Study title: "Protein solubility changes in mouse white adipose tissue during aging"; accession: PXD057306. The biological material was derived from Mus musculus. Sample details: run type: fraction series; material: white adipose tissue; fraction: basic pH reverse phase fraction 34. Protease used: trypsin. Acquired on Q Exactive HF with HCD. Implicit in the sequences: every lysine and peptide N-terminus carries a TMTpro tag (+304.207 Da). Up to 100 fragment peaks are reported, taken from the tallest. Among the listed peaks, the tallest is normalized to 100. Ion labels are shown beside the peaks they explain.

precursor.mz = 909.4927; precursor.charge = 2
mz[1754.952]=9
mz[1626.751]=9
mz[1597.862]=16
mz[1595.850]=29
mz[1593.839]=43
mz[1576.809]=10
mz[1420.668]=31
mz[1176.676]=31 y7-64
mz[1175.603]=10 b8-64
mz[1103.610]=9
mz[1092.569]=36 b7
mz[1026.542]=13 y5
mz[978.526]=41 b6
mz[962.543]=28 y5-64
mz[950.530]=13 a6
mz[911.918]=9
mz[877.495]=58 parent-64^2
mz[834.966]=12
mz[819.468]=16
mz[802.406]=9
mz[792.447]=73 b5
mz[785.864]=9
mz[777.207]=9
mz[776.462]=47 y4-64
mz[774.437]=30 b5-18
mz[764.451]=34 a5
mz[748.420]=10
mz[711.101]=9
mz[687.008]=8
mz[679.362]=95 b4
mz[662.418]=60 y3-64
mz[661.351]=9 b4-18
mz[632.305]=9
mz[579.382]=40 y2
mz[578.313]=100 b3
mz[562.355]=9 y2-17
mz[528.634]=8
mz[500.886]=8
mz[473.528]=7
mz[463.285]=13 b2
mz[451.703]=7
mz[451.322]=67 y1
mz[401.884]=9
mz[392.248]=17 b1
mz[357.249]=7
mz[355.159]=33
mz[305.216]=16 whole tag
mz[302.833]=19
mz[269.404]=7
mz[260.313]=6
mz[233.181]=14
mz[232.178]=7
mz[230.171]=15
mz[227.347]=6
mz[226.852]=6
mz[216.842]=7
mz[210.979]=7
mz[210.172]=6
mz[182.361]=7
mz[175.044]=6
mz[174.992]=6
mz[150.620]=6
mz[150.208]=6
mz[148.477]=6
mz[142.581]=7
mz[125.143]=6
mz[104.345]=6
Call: SADTLWNM[+15.9949]QK, probability 99%
PTMs: oxidation on M8
Formula: C67[13C]14H130N16[15N]4O24S
Mass error: +3.8 ppm
Explained intensity: 63%
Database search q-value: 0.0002
Taxon: Mus musculus
Precursor neutral mass: 1816.971 Da